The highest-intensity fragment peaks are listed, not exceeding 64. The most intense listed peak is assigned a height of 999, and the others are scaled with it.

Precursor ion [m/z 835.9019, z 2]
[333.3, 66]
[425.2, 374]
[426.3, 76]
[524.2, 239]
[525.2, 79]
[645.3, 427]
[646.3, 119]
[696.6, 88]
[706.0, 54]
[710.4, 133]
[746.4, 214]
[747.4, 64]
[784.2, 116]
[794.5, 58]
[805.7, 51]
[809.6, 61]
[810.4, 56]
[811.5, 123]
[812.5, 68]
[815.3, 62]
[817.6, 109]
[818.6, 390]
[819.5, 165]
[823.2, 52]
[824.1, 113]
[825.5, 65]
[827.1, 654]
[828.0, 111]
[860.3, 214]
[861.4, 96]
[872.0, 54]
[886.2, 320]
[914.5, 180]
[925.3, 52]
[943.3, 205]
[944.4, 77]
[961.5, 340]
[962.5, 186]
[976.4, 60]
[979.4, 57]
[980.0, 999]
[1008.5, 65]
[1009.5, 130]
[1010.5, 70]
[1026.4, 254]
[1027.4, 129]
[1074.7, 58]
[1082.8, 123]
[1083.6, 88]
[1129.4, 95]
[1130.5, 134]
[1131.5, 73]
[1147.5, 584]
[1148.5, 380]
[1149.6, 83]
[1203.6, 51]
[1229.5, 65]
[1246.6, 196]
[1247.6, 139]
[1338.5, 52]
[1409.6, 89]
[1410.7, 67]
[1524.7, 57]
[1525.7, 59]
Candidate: NFYVWTNTPTNWK [0.99]
PTMs: none; Theoretical neutral mass: 1669.7889 Da; Precursor mass error: +0.2 ppm; Bond coverage: 9 of 12; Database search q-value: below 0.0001; Measured neutral mass: 1669.789 Da; Order taken from the database: N1-F2, P9-N11
Ions assigned: 333.3: y2+; 645.3: y5+; 746.4: y6+; 860.3: y7+; 961.5: y8+; 1147.5: y9+; 1246.6: y10+; 1409.6: y11+; 425.2: b3+; 524.2: b4+; 710.4: b5+; 811.5: b6+; 925.3: b7+; 1026.4: b8+; 1338.5: b11+; 1524.7: b12+; 1130.5: y9-NH3+; 1229.5: y10-NH3+; 794.5: b6-NH3+; 1008.5: b8-H2O+; 1009.5: b8-NH3+; 827.1: parent-H2O++; 426.3: b3+ M+1; 525.2: b4+ M+1; 646.3: y5+ M+1; 747.4: y6+ M+1; 812.5: b6+ M+1; 861.4: y7+ M+1; 962.5: y8+ M+1; 1010.5: b8-NH3+ M+1; 1027.4: b8+ M+1; 1131.5: y9-NH3+ M+1; 1148.5: y9+ M+1; 1247.6: y10+ M+1; 1410.7: y11+ M+1; 1525.7: b12+ M+1

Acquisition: Biological source: Magallana gigas. Experimental condition: material: gill mitochondria; extract: phosphoprotein-enriched mitochondrial proteins. Protease used: trypsin. The fragment scans are low resolution (about ±0.5 m/z).